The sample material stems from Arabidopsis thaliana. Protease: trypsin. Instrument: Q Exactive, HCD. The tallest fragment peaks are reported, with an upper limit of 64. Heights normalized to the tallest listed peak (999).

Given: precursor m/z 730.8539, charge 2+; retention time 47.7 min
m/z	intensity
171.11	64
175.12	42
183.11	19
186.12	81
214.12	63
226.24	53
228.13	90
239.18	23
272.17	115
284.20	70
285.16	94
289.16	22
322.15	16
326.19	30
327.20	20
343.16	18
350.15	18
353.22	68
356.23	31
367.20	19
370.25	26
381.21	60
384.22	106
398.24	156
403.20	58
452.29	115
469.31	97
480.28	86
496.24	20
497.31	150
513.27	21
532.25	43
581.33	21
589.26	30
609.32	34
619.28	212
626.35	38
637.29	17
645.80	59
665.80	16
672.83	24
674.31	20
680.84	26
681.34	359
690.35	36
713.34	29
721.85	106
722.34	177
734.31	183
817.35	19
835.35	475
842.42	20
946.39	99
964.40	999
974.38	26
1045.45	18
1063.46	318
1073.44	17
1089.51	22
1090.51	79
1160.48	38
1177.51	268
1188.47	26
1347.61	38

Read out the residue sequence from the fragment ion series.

The precursor at m/z 730.8539, charge 2+, has a neutral mass of 1459.693 Da.

Reading the y ions from the C-terminus, with water plus a proton (19.018) as the start:
y1 175.12: +156.10 = R
y2 289.16: +114.04 = N
y3 403.20: +114.04 = N
y4 532.25: +129.05 = E
y5 619.28: +87.03 = S
y6 734.31: +115.03 = D
y7 835.35: +101.04 = T
y8 964.40: +129.05 = E
y9 1063.46: +99.06 = V
y10 1177.51: +114.05 = N
y12 1347.61: +170.10 = a mass that would fit A + V, or G + L/I
MH+ exceeds the last y ion by 113.09, corresponding to L/I

b series from the N-terminal end, starting value H+ (1.007):
b2 171.11: +170.10 = a mass that would fit A + V, or G + L/I
b3 284.20: +113.09 = L/I
b4 398.24: +114.04 = N
b5 497.31: +99.07 = V
b6 626.35: +129.04 = E
b8 842.42: +216.07 = a mass that would fit D + T, or E + S

Given the precursor mass, the b ion at 171.11 and the y ion at 1347.61 break bonds that are 57.01 apart: G

With a calculated mass of 1459.690 Da, LGLNVETDSENNR is the matched peptide. Caveat: nothing in these steps tells L from I.

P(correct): 0.99
Peak identities: {"175.12": "y1", "289.16": "y2", "403.20": "y3", "532.25": "y4", "619.28": "y5", "734.31": "y6", "835.35": "y7", "964.40": "y8", "1063.46": "y9", "1177.51": "y10", "589.26": "y10²⁺", "645.80": "y11²⁺", "1347.61": "y12", "674.31": "y12²⁺", "171.11": "b2", "284.20": "b3", "398.24": "b4", "497.31": "b5", "626.35": "b6", "842.42": "b8", "817.35": "y7-H2O", "946.39": "y8-H2O", "1045.45": "y9-H2O", "1160.48": "y10-NH3", "637.29": "y11-NH3²⁺", "665.80": "y12-NH3²⁺", "381.21": "b4-NH3", "480.28": "b5-NH3", "609.32": "b6-NH3", "370.25": "a4", "469.31": "a5", "721.85": "precursor-H2O²⁺", "722.34": "precursor-NH3²⁺", "186.12": "internal-NV-CO", "214.12": "internal-NV", "228.13": "internal-LN", "285.16": "internal-GLN", "327.20": "internal-LNV", "343.16": "internal-NVE", "384.22": "internal-GLNV"}